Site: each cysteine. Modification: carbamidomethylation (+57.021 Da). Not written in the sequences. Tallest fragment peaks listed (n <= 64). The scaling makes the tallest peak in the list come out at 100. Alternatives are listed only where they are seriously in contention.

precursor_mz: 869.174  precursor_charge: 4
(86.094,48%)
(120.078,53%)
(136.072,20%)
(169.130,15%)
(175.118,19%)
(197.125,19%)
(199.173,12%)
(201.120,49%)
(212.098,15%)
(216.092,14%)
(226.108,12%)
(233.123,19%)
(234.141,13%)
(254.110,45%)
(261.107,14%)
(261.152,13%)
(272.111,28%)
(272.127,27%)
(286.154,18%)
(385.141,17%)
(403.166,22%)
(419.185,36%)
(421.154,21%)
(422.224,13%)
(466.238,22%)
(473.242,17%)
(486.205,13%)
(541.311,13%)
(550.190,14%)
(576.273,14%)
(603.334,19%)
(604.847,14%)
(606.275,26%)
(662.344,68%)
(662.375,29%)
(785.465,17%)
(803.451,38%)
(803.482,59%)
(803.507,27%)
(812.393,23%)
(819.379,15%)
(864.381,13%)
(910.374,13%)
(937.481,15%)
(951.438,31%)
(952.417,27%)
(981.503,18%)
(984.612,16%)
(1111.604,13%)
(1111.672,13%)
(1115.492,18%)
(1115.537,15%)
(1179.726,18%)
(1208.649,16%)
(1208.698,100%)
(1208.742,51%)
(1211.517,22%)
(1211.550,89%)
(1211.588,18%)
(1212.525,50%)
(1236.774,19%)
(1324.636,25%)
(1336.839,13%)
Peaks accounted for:
- y1, 175.118
- y3, 466.238
- y7, 951.438
- y9, 1211.550
- y9²⁺, 606.275
- y10, 1324.636
- b4, 473.242
- y2-NH3, 286.154
- a2, 201.120
- int. LEC, 403.166
- int. PYC, 421.154
- int. CEPV, 486.205
- imm(L/I), 86.094
- imm(F), 120.078
Peptide: DLFPLLECLSSVATALQSGFLPYCEPVYQR - 60%

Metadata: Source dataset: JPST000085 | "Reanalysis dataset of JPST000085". The sample derives from Homo sapiens. Deep single-shot proteome profiling of a human induced pluripotent stem cell line using a two-meter monolithic silica C18 capillary column without prefractionation. There are no experimental groups; runs appear to be repeated analyses of three samples. Sample details: strain: 585A1 induced pluripotent stem cell line; material: cells. The digest was prepared with trypsin. The instrument in this experiment was TripleTOF 5600.